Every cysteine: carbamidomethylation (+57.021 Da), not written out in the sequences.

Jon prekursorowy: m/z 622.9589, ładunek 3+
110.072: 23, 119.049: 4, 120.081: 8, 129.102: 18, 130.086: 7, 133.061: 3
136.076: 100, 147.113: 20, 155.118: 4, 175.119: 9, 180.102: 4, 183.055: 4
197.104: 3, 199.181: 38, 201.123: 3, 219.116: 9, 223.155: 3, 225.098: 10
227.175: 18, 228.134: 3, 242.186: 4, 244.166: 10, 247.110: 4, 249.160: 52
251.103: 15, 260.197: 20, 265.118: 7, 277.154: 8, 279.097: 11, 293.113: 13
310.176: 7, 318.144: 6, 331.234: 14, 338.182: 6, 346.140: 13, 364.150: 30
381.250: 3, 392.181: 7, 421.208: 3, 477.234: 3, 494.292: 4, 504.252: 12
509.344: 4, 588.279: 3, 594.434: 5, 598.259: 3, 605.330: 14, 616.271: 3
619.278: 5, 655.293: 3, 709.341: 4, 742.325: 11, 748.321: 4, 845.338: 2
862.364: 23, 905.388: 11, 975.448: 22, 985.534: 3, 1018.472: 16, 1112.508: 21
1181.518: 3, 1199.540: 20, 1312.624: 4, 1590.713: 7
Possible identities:
#1 YIDYLSHLNEDNNTR (prob. 99%)
Modifications: none
Monoisotopic mass: 1865.8544 Da
Share of listed intensity explained: 51%
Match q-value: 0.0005
Neutral mass: 1865.855 Da
Fragment annotation:
110.072  imm. H
136.076  imm. Y
175.119  y1
197.104  internal-SH-CO
201.123  internal-LS
225.098  internal-SH
228.134  internal-LN
249.160  a2
251.103  internal-DY-CO
277.154  b2
279.097  internal-DY
338.182  internal-LSH
392.181  b3
504.252  y4
619.278  y5
748.321  y6
845.338  y7-NH3
862.364  y7
975.448  y8
1112.508  y9
1181.518  y10-H2O
1199.540  y10
1312.624  y11
1590.713  y13

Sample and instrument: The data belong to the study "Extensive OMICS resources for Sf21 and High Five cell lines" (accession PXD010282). Species listed for the study: Spodoptera frugiperda and Trichoplusia ni. Sample conditions: strain: Sf21; material: cells; extract: tryptic peptides, high pH reversed-phase prefractionated; method: MaxQuant Andromeda peak list, HCD FTMS. The protein sample was treated with trypsin for digestion. Where isotope peaks gave a fragment's charge, it was converted to its singly charged m/z.